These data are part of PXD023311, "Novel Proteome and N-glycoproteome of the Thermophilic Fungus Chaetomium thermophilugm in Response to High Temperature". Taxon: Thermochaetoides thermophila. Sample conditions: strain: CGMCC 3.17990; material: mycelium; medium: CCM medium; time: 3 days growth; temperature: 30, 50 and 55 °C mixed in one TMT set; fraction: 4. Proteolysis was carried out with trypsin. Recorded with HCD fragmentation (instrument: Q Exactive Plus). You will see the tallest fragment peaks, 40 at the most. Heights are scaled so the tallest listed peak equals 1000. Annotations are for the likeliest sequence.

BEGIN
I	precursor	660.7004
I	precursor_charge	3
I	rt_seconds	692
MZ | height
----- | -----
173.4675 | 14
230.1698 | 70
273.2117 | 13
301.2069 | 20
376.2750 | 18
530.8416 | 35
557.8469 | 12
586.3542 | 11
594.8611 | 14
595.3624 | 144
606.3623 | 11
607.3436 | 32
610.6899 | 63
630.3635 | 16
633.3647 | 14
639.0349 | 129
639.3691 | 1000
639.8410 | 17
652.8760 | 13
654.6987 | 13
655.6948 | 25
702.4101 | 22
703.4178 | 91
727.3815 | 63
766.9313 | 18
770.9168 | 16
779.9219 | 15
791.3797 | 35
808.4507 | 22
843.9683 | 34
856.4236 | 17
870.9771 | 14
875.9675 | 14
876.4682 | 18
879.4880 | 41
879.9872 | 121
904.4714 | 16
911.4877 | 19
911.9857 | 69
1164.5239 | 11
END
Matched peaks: 376.28 y1 +K[TMT6plex]; 606.36 y3 +TE; 703.42 y4 +P; 530.84 y5(2+) +K[TMT6plex]; 595.36 y6(2+) +E; 652.88 y7(2+) +D; 702.41 y8(2+) +V; 766.93 y9(2+) +E; 301.21 b1 +[TMT6plex]-A; 791.38 b5; 586.35 y6-H2O(2+); 727.38 b5-CH4SO; 856.42 b6-CH4SO; 273.21 a1; 639.37 precursor-CH4SO(3+); 654.70 precursor-H2O(3+); 230.17 whole tag
Best candidate: [TMT6plex]-AM[Oxidation]EVDEK[TMT6plex]PTEK[TMT6plex] (confidence 0.99)
Modified residues: a TMT 6/10/11-plex tag on the N-terminus, oxidation on M2, a TMT 6/10/11-plex tag on K7 and a TMT 6/10/11-plex tag on K11
Elemental formula: C77[13C]12H149N16[15N]3O28S
Calculated mass: 1979.0854 Da
Precursor mass error: -3.0 ppm
Matched intensity: 68%
From protein: 26S proteasome regulatory subunit 6A (CTHT_0034780, G0S6F9)
Position in protein: 191-201
Organism: Chaetomium thermophilum
Precursor neutral mass: 1979.079 Da